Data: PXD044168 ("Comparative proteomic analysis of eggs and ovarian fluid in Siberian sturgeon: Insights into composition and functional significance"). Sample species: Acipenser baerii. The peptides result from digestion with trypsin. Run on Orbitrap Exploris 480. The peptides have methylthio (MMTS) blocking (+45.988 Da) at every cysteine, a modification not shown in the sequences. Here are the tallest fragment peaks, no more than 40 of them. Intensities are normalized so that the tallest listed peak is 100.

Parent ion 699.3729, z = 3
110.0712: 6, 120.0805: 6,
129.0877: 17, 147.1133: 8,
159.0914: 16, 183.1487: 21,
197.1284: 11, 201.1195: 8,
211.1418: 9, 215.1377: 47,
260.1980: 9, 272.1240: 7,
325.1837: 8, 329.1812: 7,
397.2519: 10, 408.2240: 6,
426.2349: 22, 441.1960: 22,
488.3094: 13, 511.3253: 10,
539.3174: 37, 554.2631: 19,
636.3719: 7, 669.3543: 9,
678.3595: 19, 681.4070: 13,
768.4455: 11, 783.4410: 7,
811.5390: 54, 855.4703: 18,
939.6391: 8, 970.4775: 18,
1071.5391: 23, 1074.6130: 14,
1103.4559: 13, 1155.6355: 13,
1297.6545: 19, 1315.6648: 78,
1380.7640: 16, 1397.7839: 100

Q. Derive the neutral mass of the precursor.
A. Applying (m/z − 1.00728) × 3 yields 2095.097 Da.

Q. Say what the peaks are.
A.
147.11,y1
260.20,y2
397.25,y3
681.41,y6
768.45,y7
855.47,y8
1071.54,y10
1315.66,y12
1297.65,y12-H2O
215.14,a2
329.18,internal LSQ
426.23,internal PLSQ
539.32,internal PLSQL
636.37,internal PLSQLP
110.07,immonium H
120.08,immonium F

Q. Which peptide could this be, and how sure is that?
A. EIPLSQLPFTDSSGNIHIK
Confidence: secure, 99%
Not ruled out: none close

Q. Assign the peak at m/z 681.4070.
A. It is y6 at m/z 681.4070: the last 6 residues (GNIHIK), charge 1+.

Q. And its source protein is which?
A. Vitellogenin (E1AW13), residues 1564 to 1582; the same sequence is also encoded elsewhere (other genes: 1).

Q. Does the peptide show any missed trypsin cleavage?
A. Zero.

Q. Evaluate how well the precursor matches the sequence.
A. A theoretical m/z of 699.3723 puts the error at +0.9 ppm.